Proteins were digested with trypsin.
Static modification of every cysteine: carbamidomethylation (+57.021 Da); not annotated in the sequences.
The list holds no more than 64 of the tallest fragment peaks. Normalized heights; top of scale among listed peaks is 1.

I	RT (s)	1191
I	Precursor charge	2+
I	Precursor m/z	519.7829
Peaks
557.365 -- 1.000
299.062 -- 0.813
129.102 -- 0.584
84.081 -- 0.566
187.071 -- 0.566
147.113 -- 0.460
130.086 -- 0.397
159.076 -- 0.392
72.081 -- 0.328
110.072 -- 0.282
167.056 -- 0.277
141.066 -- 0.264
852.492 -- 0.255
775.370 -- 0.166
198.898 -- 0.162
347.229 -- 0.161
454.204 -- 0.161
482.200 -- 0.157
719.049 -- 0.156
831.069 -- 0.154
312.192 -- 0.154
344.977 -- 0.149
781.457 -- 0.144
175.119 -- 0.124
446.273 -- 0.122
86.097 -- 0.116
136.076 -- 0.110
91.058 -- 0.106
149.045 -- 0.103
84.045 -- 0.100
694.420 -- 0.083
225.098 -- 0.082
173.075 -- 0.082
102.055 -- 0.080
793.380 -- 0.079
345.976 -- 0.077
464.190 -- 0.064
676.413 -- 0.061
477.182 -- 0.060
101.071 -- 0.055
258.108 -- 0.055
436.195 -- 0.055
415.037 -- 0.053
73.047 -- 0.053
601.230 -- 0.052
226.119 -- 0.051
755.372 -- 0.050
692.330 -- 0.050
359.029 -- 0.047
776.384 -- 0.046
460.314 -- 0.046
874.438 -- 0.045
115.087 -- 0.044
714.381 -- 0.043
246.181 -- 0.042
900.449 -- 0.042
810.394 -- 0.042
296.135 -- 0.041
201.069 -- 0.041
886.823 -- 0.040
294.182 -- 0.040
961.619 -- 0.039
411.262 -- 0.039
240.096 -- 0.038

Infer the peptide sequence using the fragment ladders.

The precursor has m/z 519.7829 and charge 2+, which gives a neutral mass of 1037.551 Da.

y series, read from the C-terminus, beginning at water plus a proton (19.018):
y1 147.113: +128.095 = K
y2 246.181: +99.068 = V
y3 347.229: +101.048 = T
y4 460.314: +113.085 = L/I
y5 557.365: +97.051 = P
y6 694.420: +137.055 = H
y7 781.457: +87.037 = S
y8 852.492: +71.035 = A
From: last y ion; to: whole peptide (MH+); difference: 186.07 = a gap that fits W, or A + D, or E + G (order open)

b series read N-terminus first; origin at a proton (1.007):
b? 187.071: +186.064 = a gap that fits W, or A + D, or E + G (order open)
b? 258.108: +71.037 = A
b? 482.200: +224.092 = a gap that fits H + S (order open)
b? 692.330: +210.130 = a gap that fits L/I + P (order open)
b? 793.380: +101.050 = T
Taking water and the last b ion from MH+ leaves 227.17 = a gap that fits K + V (order open)

The steps fix [186.064]ASHPLTVK, where a mass stands for residues that they leave open. I and L are not distinguished.

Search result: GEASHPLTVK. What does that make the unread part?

The gap of 186.064 is GE, calculated 186.064.
Calculated mass 1037.551 Da; observed 1037.551 Da.

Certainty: confident
Labelled peaks: 72.081 is imm(V), 84.045 is imm(E-H2O), 84.081 is imm(K-NH3), 86.097 is imm(L/I), 102.055 is imm(E), 110.072 is imm(H), 129.102 is y1-H2O, 130.086 is y1-NH3, 147.113 is y1, 159.076 is a2, 187.071 is b2, 225.098 is internal SH, 240.096 is b3-H2O, 246.181 is y2, 258.108 is b3, 294.182 is internal PLT-H2O, 296.135 is internal ASH, 312.192 is internal PLT, 347.229 is y3, 411.262 is internal PLTV, 454.204 is a5, 460.314 is y4, 464.190 is b5-H2O, 482.200 is b5, 557.365 is y5, 676.413 is y6-H2O, 692.330 is b7, 694.420 is y6, 775.370 is b8-H2O, 781.457 is y7, 793.380 is b8, 852.492 is y8, 874.438 is b9-H2O